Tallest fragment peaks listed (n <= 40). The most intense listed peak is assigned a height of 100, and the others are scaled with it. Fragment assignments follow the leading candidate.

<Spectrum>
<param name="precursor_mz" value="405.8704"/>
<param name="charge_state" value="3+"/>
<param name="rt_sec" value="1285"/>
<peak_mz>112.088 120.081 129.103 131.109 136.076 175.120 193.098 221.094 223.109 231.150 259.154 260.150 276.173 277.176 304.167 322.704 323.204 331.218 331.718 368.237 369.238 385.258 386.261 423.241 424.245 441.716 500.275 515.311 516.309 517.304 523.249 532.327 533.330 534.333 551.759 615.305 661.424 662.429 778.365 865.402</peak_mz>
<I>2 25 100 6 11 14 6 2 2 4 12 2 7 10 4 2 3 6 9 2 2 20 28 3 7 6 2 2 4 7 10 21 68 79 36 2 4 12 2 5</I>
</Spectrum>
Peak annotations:
y1 175.120
y2 331.218
y3 517.304
y3++ 259.154
y6++ 441.716
y7++ 523.249
y8++ 551.759
y3-NH3 500.275
y4-NH3 615.305
y5-NH3 778.365
y6-NH3 865.402
immonium R-NH3 112.088
immonium Y 136.076
Match: LGYSYDWRR, probability 0.99
Calculated mass: 1214.5833 Da | Precursor mass error: +5.0 ppm | Intensity explained: 21% | Bonds covered: 6 of 8 | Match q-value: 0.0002 | Residues whose order the peaks leave open: S4-D6

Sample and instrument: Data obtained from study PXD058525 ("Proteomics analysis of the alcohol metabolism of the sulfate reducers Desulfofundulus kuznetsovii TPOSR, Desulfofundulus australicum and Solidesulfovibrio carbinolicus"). Sample details: material: cells; genotype: wild type; treatment: electron donor: ethanol; dose: 20 mM; medium: sulfate basal medium with cobalt and vitamin B12; time: mid-exponential phase. Proteins were proteolysed with trypsin. Acquisition details: instrument Orbitrap Exploris 480, fragmentation HCD.